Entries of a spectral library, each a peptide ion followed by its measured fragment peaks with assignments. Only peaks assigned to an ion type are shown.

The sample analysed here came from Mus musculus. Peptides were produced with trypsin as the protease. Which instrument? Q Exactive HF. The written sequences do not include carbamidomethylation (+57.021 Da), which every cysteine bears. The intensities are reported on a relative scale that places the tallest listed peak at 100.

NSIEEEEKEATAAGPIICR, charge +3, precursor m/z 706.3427
102.055 [16] E immonium
174.087 [40] a2
175.118 [25] y1
202.082 [41] b2
297.156 [31] b3-H2O
315.166 [41] b3
329.688 [51] y5++
448.233 [33] y3
561.316 [16] y4
658.369 [59] y5
715.390 [100] y6
786.428 [67] y7
837.405 [20] y15++
857.465 [30] y8
901.927 [21] y16++
958.506 [34] y9
1029.545 [17] y10
Confidence: 99%

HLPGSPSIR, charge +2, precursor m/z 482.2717
110.071 [30] H immonium
175.119 [14] y1
223.155 [67] a2
251.150 [58] b2
357.205 [3] y7++
616.337 [3] y6
696.371 [4] y7-NH3
713.394 [100] y7
826.479 [4] y8
Confidence: 99%

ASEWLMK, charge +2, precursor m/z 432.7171
102.055 [30] E immonium
104.053 [6] M immonium
129.102 [32] y1-H2O
130.086 [23] y1-NH3
131.081 [90] a2
141.066 [18] b2-H2O
147.113 [59] y1
159.076 [61] b2
159.091 [38] W immonium
189.087 [16] internal SE-CO
199.071 [10] internal SE-H2O
217.082 [16] internal SE
260.142 [12] y2-H2O
270.107 [17] b3-H2O
272.175 [10] internal WL-CO
278.153 [100] y2
288.134 [7] internal EW-CO
298.118 [9] internal EW-H2O
300.170 [19] internal WL
316.129 [25] internal EW
391.237 [52] y3
403.161 [39] internal SEW
411.202 [14] internal EWL-H2O
429.212 [20] internal EWL
474.196 [6] b4
516.246 [18] internal SEWL
577.316 [74] y4
688.348 [21] y5-H2O
706.358 [76] y5
775.381 [13] y6-H2O
793.390 [94] y6
Confidence: 99%

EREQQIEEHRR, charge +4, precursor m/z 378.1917
101.071 [8] Q immonium
102.055 [13] a1
110.071 [6] H immonium
112.087 [7] R-NH3 immonium
175.119 [23] y1
234.643 [31] y3++
268.140 [22] b2-H2O
286.150 [6] b2
290.159 [5] y4-H2O++
299.164 [21] y4++
354.680 [37] y5-H2O++
363.685 [100] y5++
397.182 [7] b3-H2O
414.209 [18] internal REQ
420.227 [60] y6++
475.250 [5] y7-H2O++
475.743 [29] y7-NH3++
484.257 [10] y7++
525.240 [11] b4-H2O
542.267 [9] internal REQQ
543.250 [10] b4
671.311 [5] b5
Confidence: 99%

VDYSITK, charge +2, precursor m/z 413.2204
129.102 [18] y1-H2O
130.086 [9] y1-NH3
136.075 [72] Y immonium
147.113 [24] y1
173.128 [11] internal SI-CO
187.107 [56] a2
201.123 [9] internal SI
215.102 [30] b2
215.139 [5] internal IT
230.149 [12] y2-H2O
248.160 [62] y2
251.102 [12] internal YS
279.097 [8] internal DY
348.118 [22] internal DYS-H2O
361.244 [17] y3
366.128 [18] internal DYS
448.276 [30] y4
593.329 [6] y5-H2O
611.339 [72] y5
708.354 [10] y6-H2O
726.365 [100] y6
Confidence: 99%

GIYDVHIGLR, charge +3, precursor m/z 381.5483
110.071 [26] H immonium
136.075 [33] Y immonium
143.118 [100] a2
171.113 [9] b2
175.119 [10] y1
209.140 [2] internal VH-CO
223.155 [2] internal HI-CO
237.134 [8] internal VH
251.102 [10] internal YD-CO
251.149 [4] internal HI
279.097 [16] internal YD
298.187 [35] y5++
324.847 [1] y8+++
345.224 [29] y3
347.721 [17] y6++
352.162 [5] internal DVH
405.234 [12] y7++
458.308 [35] y4
477.761 [1] y8-H2O++
486.766 [17] y8++
515.225 [6] internal YDVH
595.367 [25] y5
694.436 [10] y6
809.461 [5] y7
Confidence: 99%